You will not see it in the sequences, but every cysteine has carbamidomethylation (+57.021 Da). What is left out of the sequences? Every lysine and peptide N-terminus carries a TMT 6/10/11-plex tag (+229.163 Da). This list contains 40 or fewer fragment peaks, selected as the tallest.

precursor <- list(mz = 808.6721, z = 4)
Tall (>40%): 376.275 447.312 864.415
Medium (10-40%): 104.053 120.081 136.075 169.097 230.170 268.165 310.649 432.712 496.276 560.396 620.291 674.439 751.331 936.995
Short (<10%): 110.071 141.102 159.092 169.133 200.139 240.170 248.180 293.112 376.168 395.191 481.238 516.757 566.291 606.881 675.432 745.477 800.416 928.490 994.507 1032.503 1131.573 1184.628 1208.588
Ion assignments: 376.28 (y1), 447.31 (y2), 560.40 (y3), 674.44 (y4), 745.48 (y5), 496.28 (y12 3+), 937.00 (y15 2+), 994.51 (y16 2+), 1184.63 (y20 2+), 620.29 (b3), 751.33 (b4), 864.42 (b5), 1032.50 (b7), 1131.57 (b8), 1208.59 (b19 2+), 800.42 (b5-CH4SO), 141.10 (int. PA-CO), 169.10 (int. PA), 268.17 (int. PAV), 293.11 (int. YE), 104.05 (Imm-M), 110.07 (Imm-H), 136.08 (Imm-Y), 159.09 (Imm-W), 230.17 (cleaved tag)
Rank 1: NEM[Oxidation]MLPAVLDPW[Dioxidation]AGHALYEAANLAK
Estimated confidence: likely

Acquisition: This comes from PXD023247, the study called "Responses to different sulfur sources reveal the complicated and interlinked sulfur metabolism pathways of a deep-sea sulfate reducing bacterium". The sample was obtained from Oceanidesulfovibrio marinus. Recorded for this sample: run type: fraction series; strain: CS1; material: cells. Digestion enzyme: trypsin. MS2 spectra: HCD, acquired on Q Exactive Plus.